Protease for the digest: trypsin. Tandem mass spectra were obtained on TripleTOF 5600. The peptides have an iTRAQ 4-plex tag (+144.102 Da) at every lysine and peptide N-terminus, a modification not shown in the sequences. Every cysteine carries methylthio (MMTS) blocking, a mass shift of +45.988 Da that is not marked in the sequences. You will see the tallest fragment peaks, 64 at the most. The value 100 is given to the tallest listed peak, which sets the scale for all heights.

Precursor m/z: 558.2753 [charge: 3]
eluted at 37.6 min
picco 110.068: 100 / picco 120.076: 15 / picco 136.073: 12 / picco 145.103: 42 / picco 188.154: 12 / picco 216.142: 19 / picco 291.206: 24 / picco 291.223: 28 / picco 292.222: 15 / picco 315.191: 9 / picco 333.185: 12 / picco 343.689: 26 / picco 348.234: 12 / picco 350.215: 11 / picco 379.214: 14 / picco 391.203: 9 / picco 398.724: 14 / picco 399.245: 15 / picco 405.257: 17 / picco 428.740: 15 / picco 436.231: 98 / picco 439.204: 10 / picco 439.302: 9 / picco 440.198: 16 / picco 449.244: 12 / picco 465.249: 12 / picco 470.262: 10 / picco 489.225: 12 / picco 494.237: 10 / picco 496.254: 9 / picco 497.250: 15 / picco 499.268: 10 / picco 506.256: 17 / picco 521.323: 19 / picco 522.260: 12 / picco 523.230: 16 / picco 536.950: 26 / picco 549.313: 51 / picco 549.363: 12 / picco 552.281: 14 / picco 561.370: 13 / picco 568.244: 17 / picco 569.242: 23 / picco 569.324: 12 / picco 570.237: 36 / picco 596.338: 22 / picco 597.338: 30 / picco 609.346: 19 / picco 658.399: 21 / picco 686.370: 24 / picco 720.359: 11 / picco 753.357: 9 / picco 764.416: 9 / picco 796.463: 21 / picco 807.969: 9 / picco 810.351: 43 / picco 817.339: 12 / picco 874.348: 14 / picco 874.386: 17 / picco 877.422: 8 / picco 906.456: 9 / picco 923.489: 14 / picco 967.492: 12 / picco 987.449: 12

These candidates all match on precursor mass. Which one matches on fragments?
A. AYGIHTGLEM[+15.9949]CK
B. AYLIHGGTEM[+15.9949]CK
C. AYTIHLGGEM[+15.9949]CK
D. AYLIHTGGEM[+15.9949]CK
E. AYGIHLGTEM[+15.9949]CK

Option E, AYGIHLGTEM[+15.9949]CK. Matched b and y ions: 6 for A, 4 for B, 1 for C, 1 for D and 9 for E.

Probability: 99%
Peak identities: 136.07 Imm-Y | 188.15 a1 | 343.69 b5^2 | 379.21 b2 | 428.74 b7^2 | 436.23 b3 | 470.26 b8-H2O^2 | 549.31 b4 | 552.28 prec-H2O^3 | 686.37 b5 | 810.35 y6-CH4SO | 817.34 y5 | 874.35 y6 | 987.45 y7